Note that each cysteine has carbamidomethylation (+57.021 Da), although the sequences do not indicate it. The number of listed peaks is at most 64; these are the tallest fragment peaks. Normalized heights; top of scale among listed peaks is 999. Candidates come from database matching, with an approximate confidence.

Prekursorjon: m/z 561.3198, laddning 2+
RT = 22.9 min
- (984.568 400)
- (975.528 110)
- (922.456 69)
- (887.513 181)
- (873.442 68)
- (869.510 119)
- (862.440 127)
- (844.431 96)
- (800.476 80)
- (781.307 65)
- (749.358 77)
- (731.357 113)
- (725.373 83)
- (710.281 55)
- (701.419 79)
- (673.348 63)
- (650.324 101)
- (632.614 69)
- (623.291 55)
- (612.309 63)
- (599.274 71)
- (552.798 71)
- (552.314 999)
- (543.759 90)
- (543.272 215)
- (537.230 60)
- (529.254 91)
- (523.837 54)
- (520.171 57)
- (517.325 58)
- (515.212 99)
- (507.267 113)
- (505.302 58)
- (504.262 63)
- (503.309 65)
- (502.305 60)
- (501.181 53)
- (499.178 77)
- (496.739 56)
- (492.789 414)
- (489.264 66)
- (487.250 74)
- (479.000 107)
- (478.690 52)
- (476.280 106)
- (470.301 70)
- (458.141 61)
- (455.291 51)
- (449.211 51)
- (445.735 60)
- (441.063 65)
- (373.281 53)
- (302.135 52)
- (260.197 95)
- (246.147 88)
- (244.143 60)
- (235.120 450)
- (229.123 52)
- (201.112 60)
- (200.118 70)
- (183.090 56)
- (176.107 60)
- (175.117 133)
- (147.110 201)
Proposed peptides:
  HPSVQAEILK - 0.99
Modifications: none | Formula: C50H84N14O15 | Calculated monoisotopic mass: 1120.6241 Da | Matched intensity: 52% | Bonds covered: 7 of 9 | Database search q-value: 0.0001 | Source protein: AP2 domain transcription factor AP2X-9 (AP2X9, S8G4B4) | Organism: Toxoplasma gondii | Precursor neutral mass: 1120.625 Da
Fragment matches:
- (984.568 400) [y9]
- (975.528 110) [b9]
- (922.456 69) [?]
- (887.513 181) [y8]
- (873.442 68) [?]
- (869.510 119) [y8-H2O]
- (862.440 127) [b8]
- (844.431 96) [b8-H2O]
- (800.476 80) [y7]
- (781.307 65) [?]
- (749.358 77) [b7]
- (731.357 113) [b7-H2O]
- (725.373 83) [?]
- (710.281 55) [?]
- (701.419 79) [y6]
- (673.348 63) [?]
- (650.324 101) [?]
- (632.614 69) [?]
- (623.291 55) [?]
- (612.309 63) [?]
- (599.274 71) [?]
- (552.798 71) [precursor-NH3++]
- (552.314 999) [precursor-H2O++]
- (543.759 90) [?]
- (543.272 215) [?]
- (537.230 60) [?]
- (529.254 91) [?]
- (523.837 54) [?]
- (520.171 57) [?]
- (517.325 58) [?]
- (515.212 99) [?]
- (507.267 113) [?]
- (505.302 58) [?]
- (504.262 63) [?]
- (503.309 65) [?]
- (502.305 60) [?]
- (501.181 53) [?]
- (499.178 77) [?]
- (496.739 56) [?]
- (492.789 414) [y9++]
- (489.264 66) [?]
- (487.250 74) [?]
- (479.000 107) [?]
- (478.690 52) [?]
- (476.280 106) [?]
- (470.301 70) [?]
- (458.141 61) [?]
- (455.291 51) [?]
- (449.211 51) [?]
- (445.735 60) [?]
- (441.063 65) [?]
- (373.281 53) [y3]
- (302.135 52) [?]
- (260.197 95) [y2]
- (246.147 88) [?]
- (244.143 60) [?]
- (235.120 450) [b2]
- (229.123 52) [?]
- (201.112 60) [?]
- (200.118 70) [?]
- (183.090 56) [?]
- (176.107 60) [?]
- (175.117 133) [?]
- (147.110 201) [y1]

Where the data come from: Taxon: Toxoplasma gondii ME49. Proximity-labelling proteomics in Toxoplasma gondii to map protein neighbourhoods of the inner conoid. CF5-TurboID samples were compared with cytosolic TurboID controls, and N- and C-terminal ICAT TurboID fusions were compared with matching controls, with two to three biological replicates each. Experimental condition: extract: streptavidin enrichment of biotinylated proteins, in-gel tryptic digest. Enzyme used for proteolysis: trypsin.